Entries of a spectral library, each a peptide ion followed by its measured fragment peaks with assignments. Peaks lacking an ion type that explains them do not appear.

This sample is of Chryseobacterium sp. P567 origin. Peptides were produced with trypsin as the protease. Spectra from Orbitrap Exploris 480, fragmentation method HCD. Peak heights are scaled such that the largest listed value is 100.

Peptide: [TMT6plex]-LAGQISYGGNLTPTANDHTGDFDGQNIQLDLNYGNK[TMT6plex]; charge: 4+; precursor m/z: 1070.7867
136.075	30	imm. Y
200.139	9	NL-CO internal
228.134	9	NL internal
230.170	29	whole tag
242.150	10	QI internal
343.254	10	b1
376.275	25	y1
414.290	10	b2
490.318	19	y2
547.339	100	y3
599.370	42	b4
710.402	55	y4
712.455	50	b5
781.475	17	b6-H2O
799.485	43	b6
807.419	11	y5-NH3
824.444	58	y5
937.528	28	y6
944.537	10	b7-H2O
962.549	23	b7
1019.571	14	b8
1035.529	10	y7-NH3
1052.555	44	y7
1076.592	14	b9
1165.640	26	y8
1190.635	31	b10
1276.671	10	y9-NH3
1288.115	11	b23 2+
1293.699	20	y9
1303.718	14	b11
1404.769	27	b12
1437.678	18	b26 2+
Match probability: 0.99

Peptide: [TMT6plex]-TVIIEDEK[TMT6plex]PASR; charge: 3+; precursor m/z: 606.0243
175.119	38	y1
230.170	66	whole tag
303.223	9	a1
331.218	24	b1
394.253	38	y5 2+
413.214	15	y4-NH3
430.241	32	y4
430.286	41	b2
458.774	100	y6 2+
516.288	22	y7 2+
543.370	48	b3
600.021	19	prec-H2O 3+
600.355	29	prec-H2O 3+ iso1
637.351	10	y9 2+
656.455	18	b4
693.915	51	b8 2+
743.427	19	y11 2+
785.498	14	b5
900.522	47	b6
1029.567	11	b7
1031.566	9	y7
1160.609	10	y8
1273.692	12	y9
Match probability: 0.99